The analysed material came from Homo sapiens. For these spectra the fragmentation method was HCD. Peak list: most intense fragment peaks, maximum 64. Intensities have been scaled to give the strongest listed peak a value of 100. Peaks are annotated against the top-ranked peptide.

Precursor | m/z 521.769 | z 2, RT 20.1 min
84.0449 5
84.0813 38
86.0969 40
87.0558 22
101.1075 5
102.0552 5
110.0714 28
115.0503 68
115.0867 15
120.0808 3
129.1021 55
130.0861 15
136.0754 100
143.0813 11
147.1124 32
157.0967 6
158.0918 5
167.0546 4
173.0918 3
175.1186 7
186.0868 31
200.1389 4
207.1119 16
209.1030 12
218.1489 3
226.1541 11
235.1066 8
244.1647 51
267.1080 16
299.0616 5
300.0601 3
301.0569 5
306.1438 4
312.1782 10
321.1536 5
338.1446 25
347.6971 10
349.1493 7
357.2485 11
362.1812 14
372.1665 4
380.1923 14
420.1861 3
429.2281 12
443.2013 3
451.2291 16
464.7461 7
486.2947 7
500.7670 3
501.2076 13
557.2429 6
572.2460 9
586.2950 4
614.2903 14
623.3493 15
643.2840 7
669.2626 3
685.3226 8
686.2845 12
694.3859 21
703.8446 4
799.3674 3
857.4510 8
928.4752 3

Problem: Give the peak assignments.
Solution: y1 +K at 147.1124 | y2 +P at 244.1647 | y3 +L at 357.2485 | y4 +E at 486.2947 | y5 +H at 623.3493 | y5 2+ at 312.1782 | y6 +A at 694.3859 | y6 2+ at 347.6971 | y7 +Y at 857.4510 | y7 2+ at 429.2281 | y8 2+ +A at 464.7461 | b1 +(+43.01)-A at 115.0503 | b2 +A at 186.0868 | b3 +Y at 349.1493 | b4 +A at 420.1861 | b5 +H at 557.2429 | b6 +E at 686.2845 | b7 +L at 799.3674 | y1-H2O at 129.1021 | y1-NH3 at 130.0861 | y2-H2O at 226.1541 | a1 at 87.0558 | a2 at 158.0918 | a3 at 321.1536 | internal-AY-CO at 207.1119 | internal-AH at 209.1030 | internal-AY at 235.1066 | internal-HE at 267.1080 | internal-AYA at 306.1438 | internal-AHE at 338.1446 | internal-HEL-H2O at 362.1812 | internal-YAH at 372.1665 | internal-HEL at 380.1923 | internal-AYAH at 443.2013 | internal-AHEL at 451.2291 | internal-YAHE at 501.2076 | E-H2O immonium at 84.0449 | K-NH3 immonium at 84.0813 | L/I immonium at 86.0969 | K immonium at 101.1075 | E immonium at 102.0552 | H immonium at 110.0714 | Y immonium at 136.0754

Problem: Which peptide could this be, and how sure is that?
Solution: (+43.01)-AAYAHELPK
ID confidence: very high

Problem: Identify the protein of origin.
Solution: Large ribosomal subunit protein uL18 (RPL5, P46777), residues 77 to 85.

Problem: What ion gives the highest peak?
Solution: You are looking at Y immonium at m/z 136.0754, which corresponds to the immonium ion of tyrosine.